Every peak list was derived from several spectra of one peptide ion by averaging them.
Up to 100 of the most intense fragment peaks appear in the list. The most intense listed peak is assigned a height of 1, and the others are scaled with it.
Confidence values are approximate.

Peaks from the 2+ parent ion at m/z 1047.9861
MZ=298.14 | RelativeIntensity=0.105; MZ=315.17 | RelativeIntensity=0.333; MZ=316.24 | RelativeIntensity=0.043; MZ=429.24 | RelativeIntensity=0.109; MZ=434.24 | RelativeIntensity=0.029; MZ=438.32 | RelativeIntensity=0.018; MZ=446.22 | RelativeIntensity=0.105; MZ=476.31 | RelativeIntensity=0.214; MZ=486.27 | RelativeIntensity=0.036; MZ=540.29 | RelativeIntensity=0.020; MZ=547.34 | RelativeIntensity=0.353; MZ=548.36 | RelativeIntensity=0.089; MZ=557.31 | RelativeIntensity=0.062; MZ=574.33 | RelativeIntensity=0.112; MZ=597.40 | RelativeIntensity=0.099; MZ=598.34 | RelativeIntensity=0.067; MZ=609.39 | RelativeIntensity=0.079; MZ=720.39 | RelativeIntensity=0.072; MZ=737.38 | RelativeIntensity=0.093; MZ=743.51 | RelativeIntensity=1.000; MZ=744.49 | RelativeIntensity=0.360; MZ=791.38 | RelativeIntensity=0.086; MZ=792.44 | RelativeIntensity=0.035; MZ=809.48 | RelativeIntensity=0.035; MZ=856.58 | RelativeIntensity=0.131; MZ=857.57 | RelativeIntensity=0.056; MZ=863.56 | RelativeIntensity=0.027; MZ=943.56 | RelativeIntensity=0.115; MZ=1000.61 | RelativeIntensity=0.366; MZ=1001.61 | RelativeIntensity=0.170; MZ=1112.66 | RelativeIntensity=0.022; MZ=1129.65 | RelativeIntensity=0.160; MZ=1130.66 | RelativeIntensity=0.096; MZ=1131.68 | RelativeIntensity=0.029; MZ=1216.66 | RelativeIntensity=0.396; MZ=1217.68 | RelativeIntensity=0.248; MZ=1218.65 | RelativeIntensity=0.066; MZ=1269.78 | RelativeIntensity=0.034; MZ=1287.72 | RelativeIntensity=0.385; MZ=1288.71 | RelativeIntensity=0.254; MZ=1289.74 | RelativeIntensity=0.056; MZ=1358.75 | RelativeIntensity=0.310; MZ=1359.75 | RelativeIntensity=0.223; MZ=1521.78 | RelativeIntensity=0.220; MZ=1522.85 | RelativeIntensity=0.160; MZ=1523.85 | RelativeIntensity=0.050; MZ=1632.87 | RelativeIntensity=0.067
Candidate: ANEMQYAASEGSLPVAAEEK
Confidence in the match: 99%
Monoisotopic mass: 2093.9575 Da
Bonds covered: 13 of 19
Peak annotations:
mz,ion
743.51,y7
1216.66,y12
1287.72,y13
1000.61,y10
744.49,y7+i
547.34,y5
315.17,b3
1358.75,y14
1288.71,y13+i
1217.68,y12+i
1359.75,y14+i
1521.78,y15
476.31,y4
1001.61,y10+i
1129.65,y11
1522.85,y15+i
856.58,y8
943.56,y9
574.33,b5
429.24,b4-17
446.22,b4
298.14,b3-17
1130.66,y11+i
737.38,b6
548.36,y5+i
791.38,b7-17
720.39,b6-17
1632.87,y16-17
557.31,b5-17
857.57,y8+i
792.44,b7-17+i
1269.78,y13-18
1112.66,y11-17

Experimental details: This sample is of Zea mays origin. The spectra were recorded with HCD fragmentation. Fragment masses are of low resolution, good to about 0.5 m/z.